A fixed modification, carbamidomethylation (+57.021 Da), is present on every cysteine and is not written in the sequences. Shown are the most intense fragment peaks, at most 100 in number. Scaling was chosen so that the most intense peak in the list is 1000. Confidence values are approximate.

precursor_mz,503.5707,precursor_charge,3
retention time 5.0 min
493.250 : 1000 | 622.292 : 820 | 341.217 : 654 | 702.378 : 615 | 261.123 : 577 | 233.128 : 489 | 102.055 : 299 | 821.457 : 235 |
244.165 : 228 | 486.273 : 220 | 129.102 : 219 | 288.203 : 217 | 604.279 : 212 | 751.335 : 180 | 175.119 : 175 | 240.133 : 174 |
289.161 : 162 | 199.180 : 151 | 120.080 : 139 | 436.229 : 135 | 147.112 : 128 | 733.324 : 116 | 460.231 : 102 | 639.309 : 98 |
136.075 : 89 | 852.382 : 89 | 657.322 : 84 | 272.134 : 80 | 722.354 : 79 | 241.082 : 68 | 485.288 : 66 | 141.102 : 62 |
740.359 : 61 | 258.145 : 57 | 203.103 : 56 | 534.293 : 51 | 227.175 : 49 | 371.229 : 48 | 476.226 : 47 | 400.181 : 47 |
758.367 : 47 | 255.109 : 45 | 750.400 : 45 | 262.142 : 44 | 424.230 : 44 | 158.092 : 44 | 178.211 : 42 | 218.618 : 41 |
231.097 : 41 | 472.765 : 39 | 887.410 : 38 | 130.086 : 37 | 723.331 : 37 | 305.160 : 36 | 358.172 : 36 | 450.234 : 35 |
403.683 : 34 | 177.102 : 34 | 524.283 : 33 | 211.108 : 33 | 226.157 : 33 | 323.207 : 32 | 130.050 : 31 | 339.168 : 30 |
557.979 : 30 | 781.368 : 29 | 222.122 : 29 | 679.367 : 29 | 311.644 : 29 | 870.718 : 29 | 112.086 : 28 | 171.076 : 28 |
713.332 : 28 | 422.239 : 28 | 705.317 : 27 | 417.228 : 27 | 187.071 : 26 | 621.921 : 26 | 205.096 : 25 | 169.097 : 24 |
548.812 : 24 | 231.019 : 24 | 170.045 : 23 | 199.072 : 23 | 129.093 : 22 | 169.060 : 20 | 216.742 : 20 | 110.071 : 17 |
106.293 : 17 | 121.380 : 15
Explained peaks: 175.119: y(1) +R | 289.161: y(2) +N | 436.229: y(3) +F | 218.618: y(3)²⁺ | 493.250: y(4) +G | 622.292: y(5) +E | 751.335: y(6) +E | 852.382: y(7) +T | 258.145: b(2) +EK | 371.229: b(3) +L | 657.322: b(6) +NGD | 758.367: b(7) +T | 887.410: b(8) +E | 158.092: y(1)-NH3 | 272.134: y(2)-NH3 | 476.226: y(4)-NH3 | 604.279: y(5)-H2O | 733.324: y(6)-H2O | 240.133: b(2)-H2O | 524.283: b(5)-H2O | 639.309: b(6)-H2O | 740.359: b(7)-H2O | 102.055: a(1) | 169.060: int. EG-H2O | 177.102: int. GF-CO | 187.071: int. EG | 203.103: int. TE-CO | 205.096: int. GF | 231.097: int. TE | 400.181: int. LNGD | 112.086: imm(R-NH3) | 120.080: imm(F)
Proposed sequence: EKLNGDTEEGFNR (near certain, 99%)
PTMs: none | Formula: C62H97N19O25 | Theoretical neutral mass: 1507.6903 Da | Mass error: -0.0 ppm | Intensity explained: 45% | Bond coverage: 9 of 12 | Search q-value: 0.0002 | Neutral mass: 1507.690 Da

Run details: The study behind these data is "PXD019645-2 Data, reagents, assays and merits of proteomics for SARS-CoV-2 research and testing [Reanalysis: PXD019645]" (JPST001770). The peptides come from proteins digested with trypsin. Note that the instrument was Orbitrap Fusion Lumos.